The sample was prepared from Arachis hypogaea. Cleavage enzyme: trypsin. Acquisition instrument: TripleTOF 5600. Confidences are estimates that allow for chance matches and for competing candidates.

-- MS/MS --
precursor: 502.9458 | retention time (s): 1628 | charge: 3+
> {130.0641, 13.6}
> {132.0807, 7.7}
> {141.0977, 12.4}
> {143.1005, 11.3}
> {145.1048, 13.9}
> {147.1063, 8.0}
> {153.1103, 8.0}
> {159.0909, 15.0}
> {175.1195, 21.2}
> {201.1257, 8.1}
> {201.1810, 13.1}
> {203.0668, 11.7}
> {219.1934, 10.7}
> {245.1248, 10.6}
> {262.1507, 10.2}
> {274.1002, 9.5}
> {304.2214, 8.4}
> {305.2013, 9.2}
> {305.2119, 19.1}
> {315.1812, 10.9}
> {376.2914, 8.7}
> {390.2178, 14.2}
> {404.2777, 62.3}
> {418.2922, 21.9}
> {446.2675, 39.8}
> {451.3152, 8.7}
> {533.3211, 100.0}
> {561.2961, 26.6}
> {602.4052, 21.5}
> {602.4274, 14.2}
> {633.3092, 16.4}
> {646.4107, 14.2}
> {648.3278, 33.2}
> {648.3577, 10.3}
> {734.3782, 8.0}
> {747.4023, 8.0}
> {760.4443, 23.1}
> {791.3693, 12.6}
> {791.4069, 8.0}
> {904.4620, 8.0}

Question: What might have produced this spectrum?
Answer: (+304.21)-IDINVSDALSR
Reliability: very strong, 99%

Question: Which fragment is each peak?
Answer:
- 175.1195: y1
- 262.1507: y2
- 446.2675: y4
- 561.2961: y5
- 648.3278: y6
- 747.4023: y7
- 418.2922: b1
- 533.3211: b2
- 646.4107: b3
- 760.4443: b4
- 245.1248: y2-17
- 203.0668: SD internal
- 274.1002: SDA internal
- 305.2119: tag ion

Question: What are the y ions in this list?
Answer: y1, y2, y4, y5, y6 and y7.

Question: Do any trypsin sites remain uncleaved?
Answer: Zero missed sites.

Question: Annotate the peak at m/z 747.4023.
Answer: The ion observed at m/z 747.4023 is y7. It represents the last 7 residues (VSDALSR), charge 1+.